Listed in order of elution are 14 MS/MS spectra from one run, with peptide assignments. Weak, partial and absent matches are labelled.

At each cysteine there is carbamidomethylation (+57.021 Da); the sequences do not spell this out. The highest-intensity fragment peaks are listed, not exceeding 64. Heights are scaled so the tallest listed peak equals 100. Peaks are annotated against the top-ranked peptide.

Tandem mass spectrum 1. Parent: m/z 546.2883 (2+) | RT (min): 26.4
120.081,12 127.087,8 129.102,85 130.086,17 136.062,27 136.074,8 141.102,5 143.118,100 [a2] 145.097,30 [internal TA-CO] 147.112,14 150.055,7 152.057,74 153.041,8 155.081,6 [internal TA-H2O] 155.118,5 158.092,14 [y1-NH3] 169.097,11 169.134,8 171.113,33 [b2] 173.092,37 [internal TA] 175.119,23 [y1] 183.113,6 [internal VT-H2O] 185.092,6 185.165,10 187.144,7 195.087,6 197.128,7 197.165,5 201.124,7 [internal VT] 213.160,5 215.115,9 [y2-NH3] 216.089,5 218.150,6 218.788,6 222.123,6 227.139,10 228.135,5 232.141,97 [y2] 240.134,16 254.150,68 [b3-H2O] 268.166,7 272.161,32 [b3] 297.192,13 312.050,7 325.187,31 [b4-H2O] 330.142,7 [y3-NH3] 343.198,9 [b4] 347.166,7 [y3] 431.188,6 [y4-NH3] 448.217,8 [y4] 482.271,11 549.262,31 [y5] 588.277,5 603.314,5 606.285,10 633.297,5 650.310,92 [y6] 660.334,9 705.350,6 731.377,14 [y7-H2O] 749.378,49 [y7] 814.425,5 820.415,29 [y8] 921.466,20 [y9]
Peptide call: GITAVTTTDGR, probability 0.99
Bond coverage: 9 of 10
Order not fixed by the main ion series: G1-I2

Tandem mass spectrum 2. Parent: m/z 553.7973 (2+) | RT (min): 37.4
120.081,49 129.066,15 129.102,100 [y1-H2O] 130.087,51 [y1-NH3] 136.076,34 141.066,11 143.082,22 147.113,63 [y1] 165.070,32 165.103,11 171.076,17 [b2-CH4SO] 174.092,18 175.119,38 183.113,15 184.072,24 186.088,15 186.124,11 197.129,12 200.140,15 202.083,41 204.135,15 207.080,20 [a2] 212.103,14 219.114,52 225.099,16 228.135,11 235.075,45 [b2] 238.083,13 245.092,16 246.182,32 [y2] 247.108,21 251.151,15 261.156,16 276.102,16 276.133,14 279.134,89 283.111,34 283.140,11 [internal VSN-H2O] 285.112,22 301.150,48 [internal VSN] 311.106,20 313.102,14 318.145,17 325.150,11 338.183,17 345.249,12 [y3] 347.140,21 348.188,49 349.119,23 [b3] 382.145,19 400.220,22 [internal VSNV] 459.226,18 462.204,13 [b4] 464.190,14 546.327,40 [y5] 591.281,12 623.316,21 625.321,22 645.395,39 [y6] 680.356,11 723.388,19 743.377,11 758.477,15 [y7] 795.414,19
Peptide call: M[Oxidation]SNLVSNVVK, probability 0.99
Bond coverage: 7 of 9
Order not fixed by the main ion series: M1-S2, S6-N7
Likely co-fragmented peptide: M[Oxidation]YAVFQSGGK (2+), giving 204.135 y2, 261.156 y3, 311.106 b2, 348.188 y4, 382.145 b3, 623.316 y6

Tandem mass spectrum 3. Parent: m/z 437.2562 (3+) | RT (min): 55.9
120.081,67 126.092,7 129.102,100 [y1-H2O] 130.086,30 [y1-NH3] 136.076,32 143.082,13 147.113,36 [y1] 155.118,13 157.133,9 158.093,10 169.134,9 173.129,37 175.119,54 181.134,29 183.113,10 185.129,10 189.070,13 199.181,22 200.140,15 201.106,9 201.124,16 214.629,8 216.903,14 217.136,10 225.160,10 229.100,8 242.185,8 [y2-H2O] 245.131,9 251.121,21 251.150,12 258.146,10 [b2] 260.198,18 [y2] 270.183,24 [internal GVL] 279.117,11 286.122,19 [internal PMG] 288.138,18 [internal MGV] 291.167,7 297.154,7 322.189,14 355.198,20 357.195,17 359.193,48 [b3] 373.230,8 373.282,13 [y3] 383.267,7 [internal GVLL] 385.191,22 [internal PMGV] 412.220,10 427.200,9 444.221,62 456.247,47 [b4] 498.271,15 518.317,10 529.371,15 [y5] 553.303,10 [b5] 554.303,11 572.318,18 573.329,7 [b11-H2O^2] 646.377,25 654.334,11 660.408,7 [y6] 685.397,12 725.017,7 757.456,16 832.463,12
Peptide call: KETPPPMGVLLK, probability 0.99
Bond coverage: 9 of 11
Order not fixed by the main ion series: K1-E2, G8-V9

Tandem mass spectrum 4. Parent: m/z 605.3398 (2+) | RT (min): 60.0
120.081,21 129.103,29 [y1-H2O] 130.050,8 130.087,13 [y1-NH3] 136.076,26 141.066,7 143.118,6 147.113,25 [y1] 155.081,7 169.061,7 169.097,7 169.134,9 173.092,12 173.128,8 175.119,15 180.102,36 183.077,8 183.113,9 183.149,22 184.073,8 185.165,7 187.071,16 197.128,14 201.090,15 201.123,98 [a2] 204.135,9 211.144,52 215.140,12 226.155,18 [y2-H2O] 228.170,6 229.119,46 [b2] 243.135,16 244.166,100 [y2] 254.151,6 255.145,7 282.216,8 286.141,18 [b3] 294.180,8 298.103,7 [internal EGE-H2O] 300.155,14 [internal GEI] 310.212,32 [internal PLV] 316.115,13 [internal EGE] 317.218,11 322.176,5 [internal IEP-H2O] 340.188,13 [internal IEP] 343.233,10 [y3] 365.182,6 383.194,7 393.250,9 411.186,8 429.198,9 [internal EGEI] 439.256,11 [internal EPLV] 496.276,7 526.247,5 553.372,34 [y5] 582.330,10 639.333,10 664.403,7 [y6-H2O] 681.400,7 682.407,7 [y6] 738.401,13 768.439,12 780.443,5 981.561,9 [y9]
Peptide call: VEGEIEPLVPK, probability 0.99
Bond coverage: 7 of 10
Order not fixed by the main ion series: V1-E2, E4-I5, P7-L8

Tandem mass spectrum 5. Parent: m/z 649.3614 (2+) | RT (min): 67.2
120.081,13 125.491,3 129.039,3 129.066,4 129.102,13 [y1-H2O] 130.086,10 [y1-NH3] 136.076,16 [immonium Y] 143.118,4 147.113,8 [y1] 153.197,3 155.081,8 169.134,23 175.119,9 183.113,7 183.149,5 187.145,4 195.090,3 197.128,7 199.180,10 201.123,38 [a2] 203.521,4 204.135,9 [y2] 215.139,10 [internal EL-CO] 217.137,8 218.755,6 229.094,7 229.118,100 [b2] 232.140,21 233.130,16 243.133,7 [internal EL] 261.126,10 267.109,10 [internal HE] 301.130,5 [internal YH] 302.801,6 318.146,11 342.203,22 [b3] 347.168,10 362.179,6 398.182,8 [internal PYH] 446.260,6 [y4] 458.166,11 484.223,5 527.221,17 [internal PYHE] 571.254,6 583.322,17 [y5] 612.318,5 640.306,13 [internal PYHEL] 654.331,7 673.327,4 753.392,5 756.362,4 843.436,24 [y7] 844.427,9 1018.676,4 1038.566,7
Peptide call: VELLPYHELGK, probability 0.99
Bond coverage: 7 of 10
Order not fixed by the main ion series: V1-E2, P5-Y6, E8-L9

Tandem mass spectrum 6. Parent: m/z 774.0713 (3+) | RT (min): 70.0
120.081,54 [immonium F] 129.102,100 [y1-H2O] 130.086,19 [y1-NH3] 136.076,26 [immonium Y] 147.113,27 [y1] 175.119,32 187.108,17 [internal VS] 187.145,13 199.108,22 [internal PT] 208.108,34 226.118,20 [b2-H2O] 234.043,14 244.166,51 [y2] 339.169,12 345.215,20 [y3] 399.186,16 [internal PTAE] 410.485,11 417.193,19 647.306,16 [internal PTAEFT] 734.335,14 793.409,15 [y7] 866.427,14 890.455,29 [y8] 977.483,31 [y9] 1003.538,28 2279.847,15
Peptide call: KDKPYHGTIGFVSPTAEFTPK, probability 0.90
Bond coverage: 6 of 20
Order not fixed by the main ion series: K1-V12, T15-F18

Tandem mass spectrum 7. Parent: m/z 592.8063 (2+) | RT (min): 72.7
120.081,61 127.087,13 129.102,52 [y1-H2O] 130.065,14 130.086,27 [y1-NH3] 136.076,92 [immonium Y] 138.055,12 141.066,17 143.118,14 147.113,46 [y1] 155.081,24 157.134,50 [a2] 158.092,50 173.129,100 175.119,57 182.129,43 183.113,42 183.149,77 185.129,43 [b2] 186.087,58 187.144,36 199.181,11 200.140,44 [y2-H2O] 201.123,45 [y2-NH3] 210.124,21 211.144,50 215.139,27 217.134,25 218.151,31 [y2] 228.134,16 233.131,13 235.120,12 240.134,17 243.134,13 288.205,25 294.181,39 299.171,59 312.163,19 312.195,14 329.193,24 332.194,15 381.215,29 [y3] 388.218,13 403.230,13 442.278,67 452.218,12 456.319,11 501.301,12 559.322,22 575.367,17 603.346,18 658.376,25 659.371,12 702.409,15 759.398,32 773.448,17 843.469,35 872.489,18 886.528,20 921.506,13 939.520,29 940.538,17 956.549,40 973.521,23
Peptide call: IAMLEM[Oxidation]VYAK, probability 0.65; else IAM[Oxidation]LEMVYAK, probability 0.25

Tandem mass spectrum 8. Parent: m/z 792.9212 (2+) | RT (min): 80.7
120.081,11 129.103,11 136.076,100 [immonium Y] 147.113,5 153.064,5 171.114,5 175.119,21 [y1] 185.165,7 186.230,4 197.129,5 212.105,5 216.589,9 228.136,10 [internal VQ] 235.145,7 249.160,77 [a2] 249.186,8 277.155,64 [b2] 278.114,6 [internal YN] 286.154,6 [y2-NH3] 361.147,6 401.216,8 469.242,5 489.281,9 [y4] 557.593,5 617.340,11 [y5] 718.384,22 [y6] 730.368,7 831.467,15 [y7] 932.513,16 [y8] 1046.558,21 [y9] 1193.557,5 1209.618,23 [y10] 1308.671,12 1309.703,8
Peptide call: YLVYNTLTQSVQR, probability 0.99
Bond coverage: 9 of 12
Order not fixed by the main ion series: Y1-L2, S10-Q12

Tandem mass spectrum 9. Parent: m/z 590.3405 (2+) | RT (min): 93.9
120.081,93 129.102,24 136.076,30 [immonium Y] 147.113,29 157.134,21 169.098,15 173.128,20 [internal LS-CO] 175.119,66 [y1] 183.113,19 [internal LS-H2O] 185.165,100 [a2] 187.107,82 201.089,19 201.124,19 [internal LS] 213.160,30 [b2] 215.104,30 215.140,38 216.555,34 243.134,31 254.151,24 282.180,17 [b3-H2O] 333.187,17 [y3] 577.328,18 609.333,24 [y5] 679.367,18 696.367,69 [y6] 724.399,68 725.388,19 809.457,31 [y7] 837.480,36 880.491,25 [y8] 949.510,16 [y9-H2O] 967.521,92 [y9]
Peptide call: VLSALSYLGTR, probability 0.99
Bond coverage: 7 of 10
Order not fixed by the main ion series: V1-L2, Y7-L8, G9-T10

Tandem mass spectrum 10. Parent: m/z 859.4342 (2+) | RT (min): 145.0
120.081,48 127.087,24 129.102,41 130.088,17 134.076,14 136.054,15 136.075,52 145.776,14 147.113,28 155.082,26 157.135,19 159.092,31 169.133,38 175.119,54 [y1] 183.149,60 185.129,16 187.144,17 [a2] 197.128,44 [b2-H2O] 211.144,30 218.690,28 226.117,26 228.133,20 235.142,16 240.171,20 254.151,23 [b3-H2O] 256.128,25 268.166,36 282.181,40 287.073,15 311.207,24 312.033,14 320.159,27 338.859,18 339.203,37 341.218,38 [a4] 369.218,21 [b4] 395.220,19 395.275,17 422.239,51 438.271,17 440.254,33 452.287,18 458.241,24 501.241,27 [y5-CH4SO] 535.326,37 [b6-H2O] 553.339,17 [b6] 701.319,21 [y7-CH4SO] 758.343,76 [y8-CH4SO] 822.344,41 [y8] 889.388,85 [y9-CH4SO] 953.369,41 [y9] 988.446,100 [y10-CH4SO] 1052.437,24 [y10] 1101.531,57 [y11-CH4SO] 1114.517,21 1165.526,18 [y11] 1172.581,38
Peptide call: LTGPLALVMGAEGEGM[Oxidation]R, probability 0.90
Bond coverage: 6 of 16
Order not fixed by the main ion series: L1-P4, L5-A6, G10-M16

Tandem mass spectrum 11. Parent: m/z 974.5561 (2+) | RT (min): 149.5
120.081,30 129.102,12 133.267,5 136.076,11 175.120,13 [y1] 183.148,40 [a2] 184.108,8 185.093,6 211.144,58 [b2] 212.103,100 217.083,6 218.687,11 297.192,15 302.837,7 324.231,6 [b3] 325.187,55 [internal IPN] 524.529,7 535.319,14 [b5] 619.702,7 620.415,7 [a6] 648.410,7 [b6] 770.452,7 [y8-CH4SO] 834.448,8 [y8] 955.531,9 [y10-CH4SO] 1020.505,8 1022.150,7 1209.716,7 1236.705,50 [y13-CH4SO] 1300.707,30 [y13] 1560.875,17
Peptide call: LPIPNIPLANAGTAM[Oxidation]AVIR, probability 0.90
Bond coverage: 6 of 18
Order not fixed by the main ion series: L1-P2, P4-N5, P7-A11, G12-I18

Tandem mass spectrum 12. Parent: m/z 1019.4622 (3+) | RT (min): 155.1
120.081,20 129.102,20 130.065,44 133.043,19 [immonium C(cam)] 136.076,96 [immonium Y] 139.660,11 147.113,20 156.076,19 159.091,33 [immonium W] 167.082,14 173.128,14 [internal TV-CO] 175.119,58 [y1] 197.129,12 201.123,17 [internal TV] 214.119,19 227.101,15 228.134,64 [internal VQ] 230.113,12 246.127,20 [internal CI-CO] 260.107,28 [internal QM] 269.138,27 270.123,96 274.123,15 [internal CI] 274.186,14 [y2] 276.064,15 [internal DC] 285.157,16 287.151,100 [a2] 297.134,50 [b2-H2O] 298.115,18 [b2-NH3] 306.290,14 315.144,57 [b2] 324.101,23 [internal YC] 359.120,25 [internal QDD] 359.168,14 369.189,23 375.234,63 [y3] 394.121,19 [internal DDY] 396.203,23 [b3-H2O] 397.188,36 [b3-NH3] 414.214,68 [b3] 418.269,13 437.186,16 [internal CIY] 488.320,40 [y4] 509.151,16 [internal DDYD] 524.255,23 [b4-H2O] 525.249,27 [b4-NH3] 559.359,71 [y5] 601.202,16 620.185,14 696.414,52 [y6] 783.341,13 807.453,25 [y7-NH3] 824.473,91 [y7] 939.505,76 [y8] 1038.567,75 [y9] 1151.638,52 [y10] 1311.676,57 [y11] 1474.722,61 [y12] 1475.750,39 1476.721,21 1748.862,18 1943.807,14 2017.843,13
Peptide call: QWVQMQDDYDCIYCIVDQHAITVR, probability 0.99
Bond coverage: 14 of 23
Order not fixed by the main ion series: Q1-W2, Q4-I12

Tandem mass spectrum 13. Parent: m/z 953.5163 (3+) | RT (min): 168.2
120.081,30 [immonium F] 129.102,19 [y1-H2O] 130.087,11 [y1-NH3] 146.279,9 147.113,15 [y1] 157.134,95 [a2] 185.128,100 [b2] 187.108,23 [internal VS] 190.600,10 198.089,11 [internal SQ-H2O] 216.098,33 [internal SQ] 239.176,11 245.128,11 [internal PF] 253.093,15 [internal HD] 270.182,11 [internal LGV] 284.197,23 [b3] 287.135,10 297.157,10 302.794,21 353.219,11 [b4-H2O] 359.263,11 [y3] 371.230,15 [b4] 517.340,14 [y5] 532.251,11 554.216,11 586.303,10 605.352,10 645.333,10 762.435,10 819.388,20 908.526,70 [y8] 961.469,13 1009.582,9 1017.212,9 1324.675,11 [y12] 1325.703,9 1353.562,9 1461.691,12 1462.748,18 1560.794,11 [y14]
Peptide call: ALVSQSTQTLGVLVHDVSDPFFGTLVK, probability 0.90
Bond coverage: 9 of 26
Order not fixed by the main ion series: A1-L2, Q5-L13, V14-H15, D16-D19, P20-F22, G23-T24, L25-V26

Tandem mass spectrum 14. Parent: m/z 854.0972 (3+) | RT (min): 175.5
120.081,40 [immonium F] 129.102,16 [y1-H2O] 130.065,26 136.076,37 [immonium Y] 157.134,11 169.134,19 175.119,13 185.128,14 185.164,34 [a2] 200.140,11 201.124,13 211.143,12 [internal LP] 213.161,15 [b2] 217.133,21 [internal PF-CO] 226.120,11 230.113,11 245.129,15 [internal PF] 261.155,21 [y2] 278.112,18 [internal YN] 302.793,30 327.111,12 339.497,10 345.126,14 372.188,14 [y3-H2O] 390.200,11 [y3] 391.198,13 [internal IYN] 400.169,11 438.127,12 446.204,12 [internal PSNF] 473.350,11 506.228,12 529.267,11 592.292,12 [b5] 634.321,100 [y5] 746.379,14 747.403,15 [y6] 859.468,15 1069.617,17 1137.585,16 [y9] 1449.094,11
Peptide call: VIDTYICPSNFIYNLLPFENK, probability 0.90
Bond coverage: 7 of 20
Order not fixed by the main ion series: V1-I2, D3-Y5, I6-I12, Y13-L15, P17-F18, N20-K21

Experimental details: The study covers Candida albicans and Proteus mirabilis HI4320. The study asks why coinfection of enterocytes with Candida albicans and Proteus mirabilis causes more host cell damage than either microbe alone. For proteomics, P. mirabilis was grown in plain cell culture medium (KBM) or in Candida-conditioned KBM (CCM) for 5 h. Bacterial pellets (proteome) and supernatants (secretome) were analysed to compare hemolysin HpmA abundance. Sample details: strain: HI4320; medium: KBM cell culture medium; treatment: none (unconditioned medium); time: 5 h. Protein digestion was performed with trypsin. Instrument of acquisition: Q Exactive HF.